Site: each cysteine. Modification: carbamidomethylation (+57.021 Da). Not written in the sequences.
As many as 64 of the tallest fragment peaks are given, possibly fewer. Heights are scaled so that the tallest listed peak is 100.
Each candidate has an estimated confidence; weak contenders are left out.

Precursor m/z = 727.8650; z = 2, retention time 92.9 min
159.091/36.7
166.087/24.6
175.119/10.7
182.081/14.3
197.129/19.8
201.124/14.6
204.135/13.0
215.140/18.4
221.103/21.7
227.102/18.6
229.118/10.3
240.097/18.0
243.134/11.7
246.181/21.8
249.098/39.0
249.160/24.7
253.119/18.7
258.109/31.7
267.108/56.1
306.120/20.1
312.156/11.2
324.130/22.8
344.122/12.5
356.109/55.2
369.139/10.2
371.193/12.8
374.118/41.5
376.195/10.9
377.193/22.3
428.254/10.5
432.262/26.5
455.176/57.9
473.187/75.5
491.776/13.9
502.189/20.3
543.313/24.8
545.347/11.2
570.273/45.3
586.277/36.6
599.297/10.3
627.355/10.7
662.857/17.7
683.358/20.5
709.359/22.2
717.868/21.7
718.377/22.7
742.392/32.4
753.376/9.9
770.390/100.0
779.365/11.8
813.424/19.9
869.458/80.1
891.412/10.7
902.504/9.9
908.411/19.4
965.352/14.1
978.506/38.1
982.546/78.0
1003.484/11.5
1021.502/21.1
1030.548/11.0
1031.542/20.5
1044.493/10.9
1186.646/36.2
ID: [Formyl]-EDTVLVSIGHSNR
Conf.: high
Other contenders: none found
PTMs: formylation on the N-terminus; Matched intensity: 38%; Bonds covered: 8 of 12; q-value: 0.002; Species: Aquifex aeolicus; Stretches of unproven order: E1-T3, G9-H10, S11-N12
Fragment ions: y1 at 175.119, b3-H2O at 356.109, b3 at 374.118, y3 at 376.195, b4-H2O at 455.176, b4 at 473.187, y9 2+ at 491.776, y5 at 570.273, b5 at 586.277, y6 at 683.358, y7 at 770.390, y8 at 869.458, y9 at 982.546

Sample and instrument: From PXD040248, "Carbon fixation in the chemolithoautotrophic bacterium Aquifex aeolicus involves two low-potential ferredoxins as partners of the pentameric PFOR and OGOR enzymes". Sample from Aquifex aeolicus. Sample details: strain: VF5; material: cells; medium: SME mineral medium with thiosulfate under H2/CO2; time: late exponential phase; extract: total protein extract (5% SDS), S-Trap digestion. Protein digestion was performed with trypsin. Instrument = Q Exactive; fragmentation = HCD.